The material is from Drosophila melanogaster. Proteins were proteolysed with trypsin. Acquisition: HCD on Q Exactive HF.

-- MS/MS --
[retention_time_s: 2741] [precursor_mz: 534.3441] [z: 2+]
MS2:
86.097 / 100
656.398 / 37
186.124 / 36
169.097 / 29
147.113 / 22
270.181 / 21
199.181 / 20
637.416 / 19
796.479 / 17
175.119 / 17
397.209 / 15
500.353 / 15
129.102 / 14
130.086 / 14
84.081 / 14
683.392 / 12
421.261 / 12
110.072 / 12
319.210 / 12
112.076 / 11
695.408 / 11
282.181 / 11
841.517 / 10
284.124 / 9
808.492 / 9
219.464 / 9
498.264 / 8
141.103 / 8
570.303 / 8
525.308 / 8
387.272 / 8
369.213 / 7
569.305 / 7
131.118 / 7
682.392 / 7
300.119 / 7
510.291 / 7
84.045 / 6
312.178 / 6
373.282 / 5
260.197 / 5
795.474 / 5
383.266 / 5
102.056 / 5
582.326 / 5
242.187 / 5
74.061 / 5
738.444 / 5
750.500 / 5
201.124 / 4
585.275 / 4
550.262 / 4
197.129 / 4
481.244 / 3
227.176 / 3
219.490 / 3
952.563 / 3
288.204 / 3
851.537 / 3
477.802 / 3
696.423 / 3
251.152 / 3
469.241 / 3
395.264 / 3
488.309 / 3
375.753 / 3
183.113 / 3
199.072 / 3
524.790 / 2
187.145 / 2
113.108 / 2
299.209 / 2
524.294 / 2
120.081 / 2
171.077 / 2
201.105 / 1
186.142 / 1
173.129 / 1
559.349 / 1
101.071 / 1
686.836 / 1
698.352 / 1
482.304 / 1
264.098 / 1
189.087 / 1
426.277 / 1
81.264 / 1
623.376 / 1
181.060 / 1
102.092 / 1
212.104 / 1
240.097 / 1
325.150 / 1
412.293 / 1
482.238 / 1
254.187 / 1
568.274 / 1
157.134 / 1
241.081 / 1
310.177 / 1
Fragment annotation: [(147.113, "y1"), (260.197, "y2"), (373.282, "y3"), (488.309, "y4"), (559.349, "y5"), (656.398, "y6"), (841.517, "y7"), (421.261, "y7++"), (477.802, "y8++"), (227.176, "b2"), (412.293, "b3"), (695.408, "b6"), (808.492, "b7"), (129.102, "y1-H2O"), (130.086, "y1-NH3"), (242.187, "y2-H2O"), (395.264, "b3-NH3"), (282.181, "b5-NH3++"), (199.181, "a2"), (284.124, "int. PAD"), (397.209, "int. PADI"), (469.241, "int. K[+57.0215]PAD"), (510.291, "int. PADII"), (84.081, "imm(K-NH3)"), (86.097, "imm(L/I)")]
Rank 1: LLK[+57.0215]PADIIK (90%)
Modified residues: carbamidomethylation on K3
Share of listed intensity explained: 45%
Cleavages seen: 8 of 8
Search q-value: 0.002